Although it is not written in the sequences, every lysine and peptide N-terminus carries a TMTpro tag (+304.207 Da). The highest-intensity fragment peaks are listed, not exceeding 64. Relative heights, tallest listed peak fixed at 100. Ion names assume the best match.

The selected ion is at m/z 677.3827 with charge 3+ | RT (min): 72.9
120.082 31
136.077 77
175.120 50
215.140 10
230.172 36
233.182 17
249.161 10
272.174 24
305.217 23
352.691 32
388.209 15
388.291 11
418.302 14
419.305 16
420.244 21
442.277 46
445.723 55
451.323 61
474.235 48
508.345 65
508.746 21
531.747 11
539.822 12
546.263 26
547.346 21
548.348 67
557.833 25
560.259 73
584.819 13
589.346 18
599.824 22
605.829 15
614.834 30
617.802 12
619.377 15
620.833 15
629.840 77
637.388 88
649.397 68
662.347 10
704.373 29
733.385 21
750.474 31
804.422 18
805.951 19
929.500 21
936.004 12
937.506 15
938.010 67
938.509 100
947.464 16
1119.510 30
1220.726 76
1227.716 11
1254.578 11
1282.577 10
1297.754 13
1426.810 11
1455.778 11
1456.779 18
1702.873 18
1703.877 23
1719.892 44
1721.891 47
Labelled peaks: y1 (175.120); imm F (120.082); cleaved tag (305.217); b5 (733.385); b1 (420.244); y12^2+ (805.951); b6 (804.422); y8 (1297.754); b4 (662.347)
Sequence: DNAGAATEEFIKR
Estimated confidence: strong, 90%
Chemical formula: C76[13C]14H146N20[15N]4O28
Matched intensity: 10%
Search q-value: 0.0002
Protein match: Fructose-bisphosphate aldolase C (Aldoc, P05063)
Residues: 319-331
Organism: Mus musculus
Order not shown by the fragments: N2-G4, T7-K12

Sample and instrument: Taxon: Mus musculus. Sample conditions: run type: fraction series; material: cerebellum; fraction: 54. Peptides were generated by digestion with trypsin. The mass spectrometer used was Orbitrap Exploris 480, with HCD as the fragmentation method.